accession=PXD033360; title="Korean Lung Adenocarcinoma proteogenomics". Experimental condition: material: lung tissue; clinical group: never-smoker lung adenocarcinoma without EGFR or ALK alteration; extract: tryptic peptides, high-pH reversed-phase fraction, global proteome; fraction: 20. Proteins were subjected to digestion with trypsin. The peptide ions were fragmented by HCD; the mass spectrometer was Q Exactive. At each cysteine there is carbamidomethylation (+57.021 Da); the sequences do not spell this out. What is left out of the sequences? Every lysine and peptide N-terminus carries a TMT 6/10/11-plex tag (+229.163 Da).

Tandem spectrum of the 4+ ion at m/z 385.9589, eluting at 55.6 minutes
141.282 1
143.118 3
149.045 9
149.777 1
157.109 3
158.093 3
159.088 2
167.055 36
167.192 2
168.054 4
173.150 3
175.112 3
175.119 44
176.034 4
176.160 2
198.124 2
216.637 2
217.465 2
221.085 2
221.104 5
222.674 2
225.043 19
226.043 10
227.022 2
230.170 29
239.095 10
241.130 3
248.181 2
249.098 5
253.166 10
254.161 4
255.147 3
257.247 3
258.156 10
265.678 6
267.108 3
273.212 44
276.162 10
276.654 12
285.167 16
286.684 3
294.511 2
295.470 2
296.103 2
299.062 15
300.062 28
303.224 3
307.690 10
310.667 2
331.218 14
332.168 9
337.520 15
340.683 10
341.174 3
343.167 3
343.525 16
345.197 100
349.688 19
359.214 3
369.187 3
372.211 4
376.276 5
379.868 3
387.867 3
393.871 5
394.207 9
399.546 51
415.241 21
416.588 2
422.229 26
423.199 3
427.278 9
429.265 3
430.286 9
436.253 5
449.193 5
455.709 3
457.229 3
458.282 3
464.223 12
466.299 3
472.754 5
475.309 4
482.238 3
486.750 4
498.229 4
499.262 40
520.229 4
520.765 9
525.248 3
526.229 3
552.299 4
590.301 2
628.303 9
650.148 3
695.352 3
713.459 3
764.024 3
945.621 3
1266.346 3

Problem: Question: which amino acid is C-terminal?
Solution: Arginine [R].

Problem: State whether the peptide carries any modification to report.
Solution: No, nothing to report.

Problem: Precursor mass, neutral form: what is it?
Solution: 1539.806 Da, the result of (m/z minus 1.00728) times 4.

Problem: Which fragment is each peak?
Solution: y1 +R = 175.119; y2 +R = 331.218; y3²⁺ +T = 216.637; y4²⁺ +H = 285.167; y5²⁺ +E = 349.688; y7²⁺ +ND = 464.223; y9³⁺ +LR = 399.546; b1 +D = 345.197; b2 +L = 458.282; b5²⁺ +RND = 422.229; b6²⁺ +E = 486.750; y1-H2O = 157.109; y1-NH3 = 158.093; y3-NH3 = 415.241; y4-NH3 = 552.299; y4-H2O²⁺ = 276.162; y4-NH3²⁺ = 276.654; y5-H2O²⁺ = 340.683; y5-NH3²⁺ = 341.174; y7-NH3²⁺ = 455.709; y9-NH3²⁺ = 590.301; a2 = 430.286; internal EH-H2O = 249.098; internal TR = 258.156; internal EH = 267.108; internal LRND = 499.262; intact tag = 230.170

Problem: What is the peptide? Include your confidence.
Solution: DLRNDEHTRR
Estimated confidence: 99%